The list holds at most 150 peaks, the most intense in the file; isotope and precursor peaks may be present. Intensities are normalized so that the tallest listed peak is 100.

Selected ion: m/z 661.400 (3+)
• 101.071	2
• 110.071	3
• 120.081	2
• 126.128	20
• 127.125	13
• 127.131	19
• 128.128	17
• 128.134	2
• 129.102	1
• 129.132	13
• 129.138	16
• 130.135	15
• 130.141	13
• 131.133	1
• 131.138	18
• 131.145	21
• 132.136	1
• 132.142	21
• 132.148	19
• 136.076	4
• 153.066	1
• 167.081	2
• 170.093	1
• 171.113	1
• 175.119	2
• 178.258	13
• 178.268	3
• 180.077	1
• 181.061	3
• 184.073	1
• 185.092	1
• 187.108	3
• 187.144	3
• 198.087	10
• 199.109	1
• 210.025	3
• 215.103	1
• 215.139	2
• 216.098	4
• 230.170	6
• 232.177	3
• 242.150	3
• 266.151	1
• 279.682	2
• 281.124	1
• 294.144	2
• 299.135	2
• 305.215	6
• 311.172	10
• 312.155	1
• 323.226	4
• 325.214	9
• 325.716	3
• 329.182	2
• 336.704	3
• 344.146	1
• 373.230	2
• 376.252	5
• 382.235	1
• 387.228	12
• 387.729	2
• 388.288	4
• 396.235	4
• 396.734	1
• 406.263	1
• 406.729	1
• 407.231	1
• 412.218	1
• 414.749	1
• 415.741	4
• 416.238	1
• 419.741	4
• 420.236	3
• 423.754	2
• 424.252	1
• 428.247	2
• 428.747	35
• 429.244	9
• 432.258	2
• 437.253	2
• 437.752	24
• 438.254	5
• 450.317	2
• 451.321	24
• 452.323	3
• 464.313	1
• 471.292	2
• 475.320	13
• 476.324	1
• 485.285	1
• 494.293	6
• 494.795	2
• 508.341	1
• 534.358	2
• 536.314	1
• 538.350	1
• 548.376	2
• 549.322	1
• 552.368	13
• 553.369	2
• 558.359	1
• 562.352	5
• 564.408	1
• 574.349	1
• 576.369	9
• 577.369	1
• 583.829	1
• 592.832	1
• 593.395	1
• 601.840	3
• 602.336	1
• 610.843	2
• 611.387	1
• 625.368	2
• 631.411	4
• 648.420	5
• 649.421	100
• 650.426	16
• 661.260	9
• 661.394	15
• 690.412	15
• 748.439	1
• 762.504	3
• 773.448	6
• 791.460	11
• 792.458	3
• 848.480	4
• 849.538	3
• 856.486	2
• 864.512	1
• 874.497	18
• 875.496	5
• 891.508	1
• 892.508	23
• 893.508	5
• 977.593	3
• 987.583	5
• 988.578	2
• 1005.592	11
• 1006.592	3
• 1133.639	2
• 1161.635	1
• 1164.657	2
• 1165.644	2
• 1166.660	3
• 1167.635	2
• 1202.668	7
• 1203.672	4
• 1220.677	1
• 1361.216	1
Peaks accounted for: 451.321 = y1 | 552.368 = y2 | 649.421 = y3 | 325.214 = y3²⁺ | 762.504 = y4 | 849.538 = y5 | 977.593 = y6 | 536.314 = y12³⁺ | 376.252 = b1 | 475.320 = b2 | 576.369 = b3 | 690.412 = b4 | 791.460 = b5 | 892.508 = b6 | 1005.592 = b7 | 1220.677 = b9 | 534.358 = y2-H2O | 631.411 = y3-H2O | 558.359 = b3-H2O | 773.448 = b5-H2O | 874.497 = b6-H2O | 987.583 = b7-H2O | 1202.668 = b9-H2O | 548.376 = a3 | 864.512 = a6 | 661.394 = p³⁺ | 171.113 = internal PT-CO | 187.144 = internal TL-CO | 198.087 = internal TN-H2O | 199.109 = internal PT | 215.139 = internal TL | 216.098 = internal TN | 242.150 = internal LQ | 311.172 = internal LQS-H2O | 329.182 = internal LQS | 101.071 = Imm-Q | 305.215 = intact tag | 126.128 = tag reporter | 127.125 = tag reporter | 127.131 = tag reporter | 128.128 = tag reporter | 128.134 = tag reporter | 129.132 = tag reporter | 129.138 = tag reporter | 130.135 = tag reporter | 130.141 = tag reporter | 131.133 = tag reporter | 131.138 = tag reporter | 131.145 = tag reporter | 132.136 = tag reporter | 132.142 = tag reporter | 132.148 = tag reporter | 325.716 = y3²⁺ iso1 | 452.323 = y1 iso1 | 476.324 = b2 iso1 | 553.369 = y2 iso1 | 577.369 = b3 iso1 | 650.426 = y3 iso1 | 792.458 = b5 iso1 | 875.496 = b6-H2O iso1 | 893.508 = b6 iso1 | 988.578 = b7-H2O iso1 | 1006.592 = b7 iso1 | 1203.672 = b9-H2O iso1
Candidate sequences:
1) (tmtpro)-AVTNTTLQSIPTK(tmtpro) | 99%
Modified residues: a TMTpro tag on the N-terminus and a TMTpro tag on K13 | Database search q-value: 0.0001 | Protein: Protein phosphatase 1 regulatory subunit 3A (Ppp1r3a, Q99MR9) | Taxon: Mus musculus | Neutral mass: 1981.178 Da | Residues the ladder does not order: none

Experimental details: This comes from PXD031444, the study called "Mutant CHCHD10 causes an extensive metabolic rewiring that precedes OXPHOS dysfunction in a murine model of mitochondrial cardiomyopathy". Source organism: Mus musculus. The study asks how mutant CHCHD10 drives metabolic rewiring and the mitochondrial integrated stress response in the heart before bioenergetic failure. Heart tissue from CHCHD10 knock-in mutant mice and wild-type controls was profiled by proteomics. Sample conditions: material: heart. Proteins were cut into peptides with trypsin. Instrument used: Orbitrap Fusion Lumos. Fragmentation used: HCD.